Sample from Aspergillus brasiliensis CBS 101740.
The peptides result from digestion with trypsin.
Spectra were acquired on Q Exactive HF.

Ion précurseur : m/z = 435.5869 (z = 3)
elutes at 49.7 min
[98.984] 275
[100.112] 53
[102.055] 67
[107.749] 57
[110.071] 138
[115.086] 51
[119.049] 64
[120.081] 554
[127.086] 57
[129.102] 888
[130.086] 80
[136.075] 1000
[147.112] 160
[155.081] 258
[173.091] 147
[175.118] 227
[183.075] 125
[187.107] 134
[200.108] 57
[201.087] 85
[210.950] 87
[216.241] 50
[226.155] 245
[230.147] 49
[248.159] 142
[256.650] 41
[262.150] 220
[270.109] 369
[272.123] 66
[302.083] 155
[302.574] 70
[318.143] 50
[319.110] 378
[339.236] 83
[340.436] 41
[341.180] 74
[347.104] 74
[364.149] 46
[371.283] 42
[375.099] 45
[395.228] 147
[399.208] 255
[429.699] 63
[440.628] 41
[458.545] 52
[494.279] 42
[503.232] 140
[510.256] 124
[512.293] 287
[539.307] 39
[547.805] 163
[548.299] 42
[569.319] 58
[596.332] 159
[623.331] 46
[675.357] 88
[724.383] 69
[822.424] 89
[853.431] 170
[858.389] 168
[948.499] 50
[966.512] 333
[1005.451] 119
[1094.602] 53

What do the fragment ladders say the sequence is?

The precursor sits at m/z 435.5869 with charge 3+, so the neutral mass is 1303.739 Da.

The y series goes from the C-terminus, and its starting value is water plus a proton (19.018):
y1 147.112: +128.094 = K
y2 248.159: +101.047 = T
y3 395.228: +147.069 = F
y4 510.256: +115.028 = D
y5 623.331: +113.075 = L/I
y6 724.383: +101.052 = T
y7 853.431: +129.048 = E
y8 966.512: +113.081 = L/I
y9 1094.602: +128.090 = K
Taking the last y ion from MH+ leaves 210.14 = perhaps L/I + P (order unknown)

What the steps support is <210.14>KLETLDFTK; they leave the rest open. L = Leu or Ile.

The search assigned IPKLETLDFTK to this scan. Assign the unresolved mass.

The gap of 210.14 is IP, calculated 210.137.
The peptide's calculated mass is 1303.739 Da.

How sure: 99%
Fragment ions:
102.055 → imm E
120.081 → imm F
129.102 → y(1)-H2O
130.086 → y(1)-NH3
147.112 → y(1)
230.147 → y(2)-H2O
248.159 → y(2)
339.236 → b(3)
364.149 → internal DFT
395.228 → y(3)
510.256 → y(4)
547.805 → y(9)(2+)
596.332 → y(10)(2+)
623.331 → y(5)
724.383 → y(6)
853.431 → y(7)
948.499 → y(8)-H2O
966.512 → y(8)
1094.602 → y(9)